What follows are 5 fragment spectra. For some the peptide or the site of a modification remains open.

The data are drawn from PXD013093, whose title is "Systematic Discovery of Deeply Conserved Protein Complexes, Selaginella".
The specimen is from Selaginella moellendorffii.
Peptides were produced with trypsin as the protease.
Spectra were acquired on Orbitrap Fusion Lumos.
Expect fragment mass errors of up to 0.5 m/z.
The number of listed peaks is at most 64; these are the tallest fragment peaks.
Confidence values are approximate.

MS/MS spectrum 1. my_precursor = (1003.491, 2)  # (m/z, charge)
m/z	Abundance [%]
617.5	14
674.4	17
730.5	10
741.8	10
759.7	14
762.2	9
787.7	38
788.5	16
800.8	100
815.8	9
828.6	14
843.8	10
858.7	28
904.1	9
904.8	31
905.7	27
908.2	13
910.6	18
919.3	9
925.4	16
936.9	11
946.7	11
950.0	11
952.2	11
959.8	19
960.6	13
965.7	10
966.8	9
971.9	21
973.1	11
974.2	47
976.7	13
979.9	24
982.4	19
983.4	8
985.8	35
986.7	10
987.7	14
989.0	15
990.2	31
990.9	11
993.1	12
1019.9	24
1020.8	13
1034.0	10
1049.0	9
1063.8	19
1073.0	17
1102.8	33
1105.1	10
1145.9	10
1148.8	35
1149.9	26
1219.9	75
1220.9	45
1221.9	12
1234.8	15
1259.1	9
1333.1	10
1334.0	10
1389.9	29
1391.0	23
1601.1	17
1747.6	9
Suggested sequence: GSFDPLGLAEDPEAFAELK
Confidence: 60%
Peaks accounted for: 617.5 (b6); 674.4 (b7); 759.7 (a8); 787.7 (b8); 788.5 (b8 isotope); 800.8 (y15++); 858.7 (b9); 904.8 (y8); 987.7 (b10); 1019.9 (y9); 1020.8 (y9 isotope); 1102.8 (b11); 1148.8 (y10); 1149.9 (y10 isotope); 1219.9 (y11); 1220.9 (y11 isotope); 1333.1 (y12); 1334.0 (y12 isotope); 1389.9 (y13); 1391.0 (y13 isotope)

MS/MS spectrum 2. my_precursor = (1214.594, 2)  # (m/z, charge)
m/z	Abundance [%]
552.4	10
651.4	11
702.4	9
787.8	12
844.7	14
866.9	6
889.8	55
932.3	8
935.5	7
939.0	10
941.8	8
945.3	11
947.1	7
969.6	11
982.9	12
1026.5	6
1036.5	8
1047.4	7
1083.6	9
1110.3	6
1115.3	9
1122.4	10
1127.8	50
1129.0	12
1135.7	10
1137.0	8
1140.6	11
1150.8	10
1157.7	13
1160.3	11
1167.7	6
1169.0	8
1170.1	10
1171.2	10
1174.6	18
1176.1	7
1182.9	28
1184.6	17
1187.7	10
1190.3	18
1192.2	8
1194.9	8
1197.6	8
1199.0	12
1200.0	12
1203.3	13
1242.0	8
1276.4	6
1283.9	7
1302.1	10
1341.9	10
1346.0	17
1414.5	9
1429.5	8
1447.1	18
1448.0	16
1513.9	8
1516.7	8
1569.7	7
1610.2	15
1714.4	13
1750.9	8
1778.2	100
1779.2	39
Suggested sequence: YGW[Dioxidation]IVPAYTM[Oxidation]APDAQDVTLLR
Confidence: 35%
Peaks accounted for: 552.4 (b4); 651.4 (b5); 844.7 (y7); 889.8 (y16++); 982.9 (b8); 1083.6 (b9); 1127.8 (y10); 1129.0 (y10 isotope); 1199.0 (y11); 1283.9 (b11-H2O); 1346.0 (y12); 1447.1 (y13); 1448.0 (y13 isotope); 1513.9 (b13); 1610.2 (y14); 1778.2 (y16); 1779.2 (y16 isotope)

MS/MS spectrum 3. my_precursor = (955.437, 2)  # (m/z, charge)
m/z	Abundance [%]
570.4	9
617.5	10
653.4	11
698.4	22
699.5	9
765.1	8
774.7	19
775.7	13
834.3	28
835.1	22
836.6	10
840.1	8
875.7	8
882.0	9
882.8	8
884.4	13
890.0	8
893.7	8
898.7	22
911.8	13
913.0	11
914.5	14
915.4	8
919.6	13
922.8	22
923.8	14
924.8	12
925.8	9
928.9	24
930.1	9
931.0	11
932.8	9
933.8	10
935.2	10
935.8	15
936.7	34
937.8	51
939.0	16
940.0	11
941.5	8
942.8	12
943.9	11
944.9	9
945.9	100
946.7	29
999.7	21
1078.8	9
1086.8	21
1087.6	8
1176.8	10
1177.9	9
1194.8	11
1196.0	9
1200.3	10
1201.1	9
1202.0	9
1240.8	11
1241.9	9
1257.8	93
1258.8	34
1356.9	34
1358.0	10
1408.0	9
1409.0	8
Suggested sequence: MSSTFVGNSTSIQEM[Oxidation]FK
Confidence: 99%
PTMs: oxidation on M15; Bond coverage: 8 of 16; Protein: Tubulin beta chain (SELMODRAFT_183654, D8QX25); Species: Selaginella moellendorffii
Peaks accounted for: 570.4 (y4); 653.4 (b6); 698.4 (y5); 699.5 (y5 isotope); 890.0 (y16++); 898.7 (y7); 999.7 (y8); 1086.8 (y9); 1087.6 (y9 isotope); 1194.8 (b12-H2O); 1257.8 (y11); 1258.8 (y11 isotope); 1356.9 (y12); 1358.0 (y12 isotope)

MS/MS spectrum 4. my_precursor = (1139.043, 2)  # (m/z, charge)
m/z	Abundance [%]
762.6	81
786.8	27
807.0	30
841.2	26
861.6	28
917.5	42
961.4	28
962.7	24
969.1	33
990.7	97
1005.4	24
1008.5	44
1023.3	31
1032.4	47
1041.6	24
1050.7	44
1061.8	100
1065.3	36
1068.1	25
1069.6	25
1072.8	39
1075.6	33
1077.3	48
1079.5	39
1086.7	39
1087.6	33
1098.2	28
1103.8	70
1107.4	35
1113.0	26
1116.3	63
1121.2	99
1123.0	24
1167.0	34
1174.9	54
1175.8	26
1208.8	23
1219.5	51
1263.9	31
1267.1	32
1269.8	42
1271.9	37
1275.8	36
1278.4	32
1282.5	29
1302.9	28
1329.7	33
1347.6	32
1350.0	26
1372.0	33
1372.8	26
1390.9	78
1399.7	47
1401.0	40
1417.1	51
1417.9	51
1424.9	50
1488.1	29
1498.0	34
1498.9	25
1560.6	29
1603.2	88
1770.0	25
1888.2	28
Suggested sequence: TIEW[Dioxidation]LDANQLAEVEELEDK
Confidence: 85%
PTMs: dioxidation on W4; Bond coverage: 9 of 18
Peaks accounted for: 762.6 (y6); 861.6 (y7 or b7); 990.7 (y8); 1032.4 (y17++); 1061.8 (y9); 1103.8 (b9); 1174.9 (y10); 1175.8 (y10 isotope); 1302.9 (y11); 1417.1 (y12); 1417.9 (y12 isotope); 1488.1 (y13); 1498.0 (b13-H2O); 1498.9 (b13-H2O isotope); 1603.2 (y14)

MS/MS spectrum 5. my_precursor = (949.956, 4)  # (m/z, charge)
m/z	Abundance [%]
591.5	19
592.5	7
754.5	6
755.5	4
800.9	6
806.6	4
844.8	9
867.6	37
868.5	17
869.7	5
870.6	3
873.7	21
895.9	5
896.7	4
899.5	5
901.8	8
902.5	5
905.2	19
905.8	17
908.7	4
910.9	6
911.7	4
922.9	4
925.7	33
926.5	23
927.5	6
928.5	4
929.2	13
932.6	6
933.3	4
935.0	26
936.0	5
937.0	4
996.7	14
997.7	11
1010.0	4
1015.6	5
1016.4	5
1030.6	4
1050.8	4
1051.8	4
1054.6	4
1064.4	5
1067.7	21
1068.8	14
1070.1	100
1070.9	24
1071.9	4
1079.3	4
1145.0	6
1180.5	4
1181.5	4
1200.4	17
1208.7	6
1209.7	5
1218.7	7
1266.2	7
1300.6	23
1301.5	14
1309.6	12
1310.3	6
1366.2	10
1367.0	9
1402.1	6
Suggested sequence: SLLEEQAVIVGGSNHSHATQDLQDSIAAGNYPEW[Dioxidation]K
Confidence: 35%
Peaks accounted for: 591.5 (y4); 592.5 (y4 isotope); 868.5 (y6); 869.7 (y6 isotope); 925.7 (y7); 926.5 (y7 isotope); 996.7 (y8); 997.7 (y8 isotope); 1067.7 (y9); 1068.8 (y9 isotope); 1309.6 (b25++); 1366.2 (b26++)